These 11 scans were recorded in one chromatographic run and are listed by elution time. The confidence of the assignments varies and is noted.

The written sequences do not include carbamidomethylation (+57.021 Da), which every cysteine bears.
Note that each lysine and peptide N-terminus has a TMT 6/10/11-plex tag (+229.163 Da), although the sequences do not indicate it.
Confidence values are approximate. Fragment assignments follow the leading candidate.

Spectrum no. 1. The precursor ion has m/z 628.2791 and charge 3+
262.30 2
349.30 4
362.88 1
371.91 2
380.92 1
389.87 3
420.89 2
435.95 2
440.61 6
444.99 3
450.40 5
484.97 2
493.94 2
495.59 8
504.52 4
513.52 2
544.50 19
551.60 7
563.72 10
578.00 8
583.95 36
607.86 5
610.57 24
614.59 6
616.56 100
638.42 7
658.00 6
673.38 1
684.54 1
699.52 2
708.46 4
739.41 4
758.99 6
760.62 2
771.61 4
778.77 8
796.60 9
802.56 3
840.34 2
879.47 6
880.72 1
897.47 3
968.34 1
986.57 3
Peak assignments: 349.30 -> y3, 450.40 -> y4, 495.59 -> b8-H3PO4 2+, 513.52 -> y10 2+, 544.50 -> b8 2+, 551.60 -> y5, 563.72 -> b9-H2O 2+, 614.59 -> b10-H2O 2+, 638.42 -> y6, 658.00 -> b11-H2O 2+, 673.38 -> b5-H3PO4, 708.46 -> b12-H2O 2+, 758.99 -> b13-H2O 2+, 760.62 -> b6-H3PO4, 771.61 -> b5, 796.60 -> y8, 802.56 -> b14-H2O 2+, 897.47 -> y9, 986.57 -> b7
Top hit: TGS[+79.9663]ESSQTGTSTTSSR (0.55); TGSES[+79.9663]SQTGTSTTSSR (0.20); T[+79.9663]GSESSQTGTSTTSSR (0.15)
The doubt is over which residue is modified.
From protein: Eukaryotic translation initiation factor 4B (EIF4B, P23588) | Precursor neutral mass: 1881.815 Da

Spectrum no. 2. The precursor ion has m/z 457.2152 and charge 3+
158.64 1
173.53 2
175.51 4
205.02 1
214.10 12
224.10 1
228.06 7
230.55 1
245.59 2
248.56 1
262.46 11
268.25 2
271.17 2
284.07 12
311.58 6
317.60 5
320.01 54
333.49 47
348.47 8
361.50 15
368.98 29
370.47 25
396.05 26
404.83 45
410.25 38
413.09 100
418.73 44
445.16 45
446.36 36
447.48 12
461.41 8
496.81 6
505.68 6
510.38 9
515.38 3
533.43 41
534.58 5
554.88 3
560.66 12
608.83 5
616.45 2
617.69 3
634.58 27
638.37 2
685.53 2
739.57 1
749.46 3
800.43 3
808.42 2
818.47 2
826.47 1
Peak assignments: 228.06 -> b2 2+, 262.46 -> y2 or b3-H3PO4 2+, 311.58 -> b3 2+, 320.01 -> b4-H3PO4 2+, 333.49 -> y3, 368.98 -> b4 2+, 370.47 -> b5-H3PO4 2+, 510.38 -> b7-H2O 2+, 533.43 -> y5, 534.58 -> y5 iso1, 554.88 -> b8 2+, 616.45 -> y6-H2O, 634.58 -> y6, 638.37 -> b4-H3PO4, 739.57 -> b5-H3PO4, 749.46 -> y7
Top hit: SHS[+79.9663]DTSIASR (0.50); S[+79.9663]HSDTSIASR (0.45)
The doubt is over which residue is modified.
From protein: Run domain Beclin-1-interacting and cysteine-rich domain-containing protein (RUBCN, Q92622) | Precursor neutral mass: 1368.624 Da

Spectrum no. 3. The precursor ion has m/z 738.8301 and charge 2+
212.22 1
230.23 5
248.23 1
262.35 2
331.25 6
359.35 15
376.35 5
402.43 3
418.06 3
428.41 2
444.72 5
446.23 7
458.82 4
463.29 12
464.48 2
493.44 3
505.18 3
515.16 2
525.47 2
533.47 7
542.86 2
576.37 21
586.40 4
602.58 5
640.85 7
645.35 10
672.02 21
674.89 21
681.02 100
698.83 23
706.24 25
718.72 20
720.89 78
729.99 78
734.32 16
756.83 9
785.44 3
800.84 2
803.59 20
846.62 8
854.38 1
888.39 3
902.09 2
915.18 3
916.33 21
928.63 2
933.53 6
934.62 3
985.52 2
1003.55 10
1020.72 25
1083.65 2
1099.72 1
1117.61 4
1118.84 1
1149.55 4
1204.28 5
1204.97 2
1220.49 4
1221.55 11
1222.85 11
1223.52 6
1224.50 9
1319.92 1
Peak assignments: 262.35 -> y2, 331.25 -> a1, 359.35 -> b1, 376.35 -> y3, 428.41 -> b2-H2O, 463.29 -> y4, 464.48 -> y4 iso1, 505.18 -> a3, 533.47 -> b3, 576.37 -> y5, 645.35 -> y6-H3PO4, 729.99 -> parent-H2O 2+, 734.32 -> b5, 803.59 -> b6-H3PO4, 846.62 -> y8-H3PO4, 916.33 -> b7-H3PO4, 933.53 -> y9-H3PO4, 934.62 -> y9-H3PO4 iso1, 1003.55 -> b8-H3PO4, 1020.72 -> y10-H3PO4, 1083.65 -> b8-H2O, 1117.61 -> b9-H3PO4
Top hit: ESSSNS[+79.9663]LSNSR (0.85); ESSS[+79.9663]NSLSNSR (0.10)
The doubt is over which residue is modified.
Precursor mass error: +0.0 ppm | Intensity explained: 40% | Backbone bonds with an ion: 7 of 10 | From protein: Putative RNA-binding protein 15B (RBM15B, Q8NDT2) | Precursor neutral mass: 1475.646 Da

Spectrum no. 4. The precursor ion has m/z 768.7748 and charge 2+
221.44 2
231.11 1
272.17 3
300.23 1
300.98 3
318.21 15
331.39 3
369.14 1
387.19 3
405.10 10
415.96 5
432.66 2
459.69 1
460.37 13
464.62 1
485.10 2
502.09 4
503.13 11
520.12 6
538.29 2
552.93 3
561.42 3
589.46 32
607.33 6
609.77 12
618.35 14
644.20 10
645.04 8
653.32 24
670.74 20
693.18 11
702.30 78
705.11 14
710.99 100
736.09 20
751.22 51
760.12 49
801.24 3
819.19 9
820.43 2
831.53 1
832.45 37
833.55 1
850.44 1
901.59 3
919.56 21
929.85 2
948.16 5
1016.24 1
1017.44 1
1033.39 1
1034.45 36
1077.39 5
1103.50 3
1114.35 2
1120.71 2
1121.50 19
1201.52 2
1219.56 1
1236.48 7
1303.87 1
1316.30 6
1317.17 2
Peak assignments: 300.98 -> y2, 318.21 -> y3-H3PO4, 331.39 -> b1, 405.10 -> y4-H3PO4, 415.96 -> y3, 460.37 -> b2, 485.10 -> y4-H2O, 503.13 -> y4, 520.12 -> y5-H3PO4, 561.42 -> a3, 589.46 -> b3, 607.33 -> y6-H3PO4, 618.35 -> y5, 705.11 -> y6, 760.12 -> parent-H2O 2+, 801.24 -> y7-H2O, 819.19 -> y7, 832.45 -> b5, 833.55 -> b5 iso1, 919.56 -> b6, 948.16 -> y8, 1034.45 -> b7, 1077.39 -> y9, 1103.50 -> b8-H2O, 1121.50 -> b8, 1236.48 -> b9
Top hit: TEEENSDSDS[+79.9663]D (0.98)
Precursor mass error: -0.1 ppm | Intensity explained: 46% | Backbone bonds with an ion: 9 of 10 | From protein: CKLF-like MARVEL transmembrane domain-containing protein 3 (CMTM3, Q96MX0) | Precursor neutral mass: 1535.535 Da

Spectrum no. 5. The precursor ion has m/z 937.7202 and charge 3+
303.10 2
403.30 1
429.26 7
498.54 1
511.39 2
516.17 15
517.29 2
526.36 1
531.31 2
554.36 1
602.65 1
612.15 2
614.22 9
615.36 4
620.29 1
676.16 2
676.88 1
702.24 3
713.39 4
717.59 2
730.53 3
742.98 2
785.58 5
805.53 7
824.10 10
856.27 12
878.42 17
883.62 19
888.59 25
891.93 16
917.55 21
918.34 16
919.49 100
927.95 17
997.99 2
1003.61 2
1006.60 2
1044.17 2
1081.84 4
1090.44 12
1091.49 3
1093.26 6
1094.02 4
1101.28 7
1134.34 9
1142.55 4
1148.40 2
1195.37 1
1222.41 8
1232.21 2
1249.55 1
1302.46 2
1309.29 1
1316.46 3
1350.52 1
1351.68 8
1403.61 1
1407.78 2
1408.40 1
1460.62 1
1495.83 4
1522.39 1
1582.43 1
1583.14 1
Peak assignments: 429.26 -> y4-H3PO4, 516.17 -> y5-H3PO4, 614.22 -> y5, 713.39 -> y6, 856.27 -> b14 2+, 878.42 -> b6, 1003.61 -> y10-H3PO4, 1081.84 -> y20 2+, 1090.44 -> b19-H2O 2+ or y21-H3PO4 2+, 1093.26 -> b8, 1101.28 -> y10, 1222.41 -> b9, 1316.46 -> y12, 1351.68 -> b10, 1495.83 -> b12
Top hit: GTM[+15.9949]DDISQEEGSSQGEDSVSGS[+79.9663]QR (0.70); GTM[+15.9949]DDISQEEGSSQGEDSVS[+79.9663]GSQR (0.25)
The doubt is over which residue is modified.
From protein: Structural maintenance of chromosomes protein 1A (SMC1A, Q14683) | Precursor neutral mass: 2810.139 Da

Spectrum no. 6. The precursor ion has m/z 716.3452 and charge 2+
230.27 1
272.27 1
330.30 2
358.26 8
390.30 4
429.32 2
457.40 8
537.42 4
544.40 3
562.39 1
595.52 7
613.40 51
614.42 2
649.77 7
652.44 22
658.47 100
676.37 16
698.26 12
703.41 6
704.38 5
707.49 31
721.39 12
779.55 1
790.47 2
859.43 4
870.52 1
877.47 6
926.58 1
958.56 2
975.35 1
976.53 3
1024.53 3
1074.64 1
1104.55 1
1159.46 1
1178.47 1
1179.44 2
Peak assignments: 330.30 -> a1, 358.26 -> b1, 390.30 -> y3, 457.40 -> b2, 537.42 -> y4, 544.40 -> b3, 613.40 -> b4-H3PO4, 614.42 -> b4-H3PO4 iso1, 703.41 -> y6-H2O, 707.49 -> parent-H2O 2+, 721.39 -> y6, 976.53 -> y9-H3PO4, 1024.53 -> b7-H2O
Top hit: QVSS[+79.9663]PSFTNR (0.95)
Precursor mass error: +0.0 ppm | Intensity explained: 41% | Backbone bonds with an ion: 6 of 9 | From protein: Leucine zipper protein 1 (LUZP1, Q86V48) | Precursor neutral mass: 1430.676 Da

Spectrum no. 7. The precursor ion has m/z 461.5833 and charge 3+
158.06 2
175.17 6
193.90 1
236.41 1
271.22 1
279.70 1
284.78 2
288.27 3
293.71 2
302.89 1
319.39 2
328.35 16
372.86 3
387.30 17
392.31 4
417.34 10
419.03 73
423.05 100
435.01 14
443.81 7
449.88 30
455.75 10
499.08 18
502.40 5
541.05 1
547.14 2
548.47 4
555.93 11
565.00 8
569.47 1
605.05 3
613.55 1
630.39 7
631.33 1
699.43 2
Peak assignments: 175.17 -> y1, 288.27 -> y2, 293.71 -> b3 2+, 328.35 -> b4-H3PO4 2+, 387.30 -> y3, 392.31 -> b5-H3PO4 2+, 449.88 -> b6-H3PO4 2+, 455.75 -> parent-H2O 3+, 502.40 -> y4, 548.47 -> b7 2+, 555.93 -> b8-H3PO4 2+, 605.05 -> b8 2+, 630.39 -> y5, 631.33 -> y5 iso1, 699.43 -> y6-H3PO4
Top hit: RLSS[+79.9663]QDVLR (0.80); RLS[+79.9663]SQDVLR (0.15)
The doubt is over which residue is modified.
From protein: Histone acetyltransferase KAT6A (KAT6A, Q92794) | Precursor neutral mass: 1381.728 Da

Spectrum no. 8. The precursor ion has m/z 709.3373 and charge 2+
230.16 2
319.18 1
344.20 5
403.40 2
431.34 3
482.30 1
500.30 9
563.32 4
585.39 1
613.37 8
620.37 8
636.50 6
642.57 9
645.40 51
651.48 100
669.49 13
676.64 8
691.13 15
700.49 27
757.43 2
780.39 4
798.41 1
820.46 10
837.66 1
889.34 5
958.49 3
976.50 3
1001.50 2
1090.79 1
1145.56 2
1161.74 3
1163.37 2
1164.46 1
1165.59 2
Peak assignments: 319.18 -> y3, 344.20 -> b1, 403.40 -> a2, 431.34 -> b2, 500.30 -> b3-H3PO4, 563.32 -> y5, 613.37 -> b4-H3PO4, 620.37 -> y6, 757.43 -> b6-H3PO4, 780.39 -> b5-H2O, 798.41 -> b5, 820.46 -> y8, 889.34 -> y9-H3PO4, 976.50 -> y10-H3PO4, 1001.50 -> b8-H3PO4, 1145.56 -> b10-H3PO4
Top hit: NSS[+79.9663]ISGPFGSR (0.95)
Precursor mass error: -0.1 ppm | Intensity explained: 22% | Backbone bonds with an ion: 6 of 10 | From protein: Periodic tryptophan protein 1 homolog (PWP1, Q13610) | Precursor neutral mass: 1416.660 Da

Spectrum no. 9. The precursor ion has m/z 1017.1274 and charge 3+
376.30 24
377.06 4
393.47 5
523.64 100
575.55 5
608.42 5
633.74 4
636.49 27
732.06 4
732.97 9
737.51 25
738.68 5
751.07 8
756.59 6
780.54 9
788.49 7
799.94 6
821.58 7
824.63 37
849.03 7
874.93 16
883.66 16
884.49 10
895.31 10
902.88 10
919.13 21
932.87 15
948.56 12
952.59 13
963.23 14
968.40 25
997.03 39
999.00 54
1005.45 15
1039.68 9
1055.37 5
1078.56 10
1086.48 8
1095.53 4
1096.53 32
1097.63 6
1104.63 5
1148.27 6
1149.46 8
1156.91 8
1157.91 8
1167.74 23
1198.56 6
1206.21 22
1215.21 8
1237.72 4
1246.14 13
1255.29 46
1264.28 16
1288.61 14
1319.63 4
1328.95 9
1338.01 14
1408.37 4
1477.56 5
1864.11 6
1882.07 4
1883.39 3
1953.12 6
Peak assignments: 376.30 -> y1, 393.47 -> b1, 608.42 -> b3, 636.49 -> y3, 737.51 -> y4, 738.68 -> y4 iso1, 756.59 -> b14-H3PO4 2+, 780.54 -> b5, 799.94 -> b15-H3PO4 2+, 821.58 -> y15 2+, 824.63 -> y5, 849.03 -> b15 2+, 883.66 -> b16-H2O 2+, 895.31 -> b6, 932.87 -> b17-H2O 2+, 952.59 -> y6, 968.40 -> b18-H2O 2+, 997.03 -> b19-H2O 2+, 1039.68 -> y7, 1086.48 -> y21-H3PO4 2+, 1096.53 -> y8, 1097.63 -> y8 iso1, 1104.63 -> b21-H2O 2+, 1156.91 -> b22 2+, 1167.74 -> y9, 1198.56 -> b23-H2O 2+, 1215.21 -> b24-H3PO4 2+, 1255.29 -> b24-H2O 2+, 1264.28 -> b24 2+, 1288.61 -> b25-H3PO4 2+, 1328.95 -> y25 2+ or b25-H2O 2+, 1338.01 -> b25 2+, 1477.56 -> b12-H2O
Top hit: YSQGDDDGS[+79.9663]SSSGGSSVAGSQSTLFK (0.35); YSQGDDDGSS[+79.9663]SSGGSSVAGSQSTLFK (0.30); YSQGDDDGSSS[+79.9663]SGGSSVAGSQSTLFK (0.20); YSQGDDDGSSSS[+79.9663]GGSSVAGSQSTLFK (0.10)
The doubt is over which residue is modified.
From protein: SUN domain-containing protein 2 (SUN2, Q9UH99) | Precursor neutral mass: 3048.360 Da

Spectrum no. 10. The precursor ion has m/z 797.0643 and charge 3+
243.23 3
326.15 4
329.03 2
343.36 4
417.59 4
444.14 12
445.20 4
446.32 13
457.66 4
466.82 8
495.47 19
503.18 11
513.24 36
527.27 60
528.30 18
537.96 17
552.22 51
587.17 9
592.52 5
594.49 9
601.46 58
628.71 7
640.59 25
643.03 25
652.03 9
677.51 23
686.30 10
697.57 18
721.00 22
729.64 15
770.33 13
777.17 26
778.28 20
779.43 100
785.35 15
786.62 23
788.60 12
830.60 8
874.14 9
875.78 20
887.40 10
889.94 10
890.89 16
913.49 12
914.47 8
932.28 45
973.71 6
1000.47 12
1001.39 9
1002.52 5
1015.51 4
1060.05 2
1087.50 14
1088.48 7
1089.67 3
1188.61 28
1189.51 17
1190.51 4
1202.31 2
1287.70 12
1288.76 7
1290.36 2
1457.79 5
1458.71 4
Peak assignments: 326.15 -> y3-NH3, 343.36 -> y3, 417.59 -> b6-H3PO4 2+, 444.14 -> b2, 445.20 -> b2 iso1, 446.32 -> b7-H3PO4 2+, 466.82 -> b6 2+, 495.47 -> b7 2+, 513.24 -> b3-H3PO4, 527.27 -> y5, 528.30 -> y5 iso1, 552.22 -> b8 2+ or b9-H3PO4 2+, 601.46 -> b9 2+, 643.03 -> b10-H2O 2+, 652.03 -> b10 2+, 686.30 -> b11-H2O 2+, 729.64 -> y14 2+, 786.62 -> b13-H2O 2+, 875.78 -> b14 2+, 889.94 -> y17 2+, 913.49 -> y8, 914.47 -> y8 iso1, 932.28 -> b15 2+ or b6, 973.71 -> y18 2+, 1000.47 -> y9, 1001.39 -> y9 iso1, 1087.50 -> y10, 1088.48 -> y10 iso1, 1188.61 -> y11, 1189.51 -> y11 iso1, 1287.70 -> y12, 1288.76 -> y12 iso1, 1457.79 -> y14
Top hit: VDS[+79.9663]PSHGLVTSSLCIPSPAR (0.99)
Precursor mass error: -0.0 ppm | Intensity explained: 59% | Backbone bonds with an ion: 12 of 19 | From protein: Death domain-associated protein 6 (DAXX, Q9UER7) | Precursor neutral mass: 2388.171 Da

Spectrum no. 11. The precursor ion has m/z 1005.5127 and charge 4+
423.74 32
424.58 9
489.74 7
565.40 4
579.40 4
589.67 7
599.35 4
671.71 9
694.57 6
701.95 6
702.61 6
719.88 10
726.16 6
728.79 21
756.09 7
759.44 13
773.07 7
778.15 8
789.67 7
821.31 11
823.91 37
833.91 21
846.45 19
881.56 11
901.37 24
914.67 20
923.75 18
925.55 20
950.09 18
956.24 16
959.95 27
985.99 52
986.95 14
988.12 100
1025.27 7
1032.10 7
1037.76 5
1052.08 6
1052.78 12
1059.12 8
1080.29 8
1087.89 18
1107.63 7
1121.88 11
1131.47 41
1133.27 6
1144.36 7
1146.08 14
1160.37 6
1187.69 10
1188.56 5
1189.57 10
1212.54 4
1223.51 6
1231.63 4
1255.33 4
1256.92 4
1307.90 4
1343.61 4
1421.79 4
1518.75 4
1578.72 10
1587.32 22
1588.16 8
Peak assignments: 423.74 -> b5 2+, 579.40 -> b8 2+, 671.71 -> y8 2+, 694.57 -> b10 2+, 702.61 -> y4, 728.79 -> y9 2+, 778.15 -> y10 2+, 846.45 -> b5, 914.67 -> b14-H3PO4 2+, 925.55 -> b6-H2O, 950.09 -> b15-H3PO4 2+, 1131.47 -> y16 2+, 1146.08 -> b17 2+, 1187.69 -> y17 2+, 1189.57 -> b18 2+, 1587.32 -> y24 2+
Top hit: SREEDPTLTEEEIS[+79.9663]AMYSSVNKPGQLVNK (0.45); SREEDPTLTEEEISAMY[+79.9663]SSVNKPGQLVNK (0.40); SREEDPTLTEEEISAMYS[+79.9663]SVNKPGQLVNK (0.15)
The doubt is over which residue is modified.
From protein: Phosphoprotein associated with glycosphingolipid-enriched microdomains 1 (PAG1, Q9NWQ8) | Precursor neutral mass: 4018.022 Da

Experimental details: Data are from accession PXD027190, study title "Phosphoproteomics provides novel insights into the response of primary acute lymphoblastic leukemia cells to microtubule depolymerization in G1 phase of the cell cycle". The sample material stems from Homo sapiens. The study asks which protein expression and phosphorylation changes follow microtubule depolymerization by vincristine in G1-phase primary acute lymphoblastic leukemia cells. Elutriated G1 cells were treated with vehicle or vincristine for 12 h, with or without palbociclib pretreatment to block death induction, in biological triplicate and measured by TMT-multiplexed phosphoproteomics and total proteomics. Sample details: strain: ALL-5 primary acute lymphoblastic leukemia cells; material: cells (G1 phase, elutriated); health: acute lymphoblastic leukemia; medium: Iscove's Modified Dulbecco's Medium with supplements; extract: phosphopeptide enriched (TiO2 and Fe-NTA). Protease for the digest: trypsin. Measured on Orbitrap Fusion Lumos. Fragment masses are of low resolution, good to about 0.5 m/z.